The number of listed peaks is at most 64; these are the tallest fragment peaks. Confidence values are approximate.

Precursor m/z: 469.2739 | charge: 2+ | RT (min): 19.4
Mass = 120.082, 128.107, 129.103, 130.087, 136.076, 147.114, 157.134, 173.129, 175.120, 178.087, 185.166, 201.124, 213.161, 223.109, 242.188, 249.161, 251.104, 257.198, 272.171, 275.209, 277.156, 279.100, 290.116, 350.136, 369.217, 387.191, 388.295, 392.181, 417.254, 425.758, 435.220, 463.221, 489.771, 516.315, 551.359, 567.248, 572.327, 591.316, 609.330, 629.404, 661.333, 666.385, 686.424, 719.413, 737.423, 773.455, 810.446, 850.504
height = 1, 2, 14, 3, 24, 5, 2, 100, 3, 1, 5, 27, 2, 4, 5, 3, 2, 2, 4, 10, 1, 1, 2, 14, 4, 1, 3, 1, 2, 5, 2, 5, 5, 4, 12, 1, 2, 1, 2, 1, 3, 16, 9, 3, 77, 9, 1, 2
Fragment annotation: 129.103 y1-H2O; 130.087 y1-NH3; 136.076 Imm-Y; 147.114 y1; 173.129 a2; 201.124 b2; 242.188 LK internal; 249.161 YL-CO internal; 251.104 DY-CO internal; 257.198 y2-H2O; 275.209 y2; 277.156 YL internal; 279.100 DY internal; 350.136 ADY internal; 369.217 y6^2; 387.191 b4; 388.295 y3; 392.181 DYL internal; 425.758 y7^2; 463.221 LADY internal; 551.359 y4; 666.385 y5; 719.413 y6-H2O; 737.423 y6; 850.504 y7
Leading candidate: SLADYLKK [99%]
Calculated mass: 936.5280 Da
Backbone bonds with an ion: 7 of 7
Source protein: GTP cyclohydrolase 1 type 2 homolog (DEACI_4038, A0A8S0Y4T4)
Taxon: Acididesulfobacillus acetoxydans
Order not shown by the fragments: none

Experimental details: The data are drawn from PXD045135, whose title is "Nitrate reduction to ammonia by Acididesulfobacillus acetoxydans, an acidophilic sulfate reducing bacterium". The sample was taken from Acididesulfobacillus acetoxydans. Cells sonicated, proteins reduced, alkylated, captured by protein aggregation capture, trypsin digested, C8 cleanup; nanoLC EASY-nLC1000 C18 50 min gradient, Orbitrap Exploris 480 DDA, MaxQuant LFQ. Experimental condition: strain: DSM 29876; material: cells; medium: anoxic basal medium with glycerol and yeast extract; time: mid-exponential phase; treatment: nitrate as electron acceptor (20 mM nitrate). Digestion of the proteins employed trypsin. Instrument: Orbitrap Exploris 480 (fragmentation by HCD).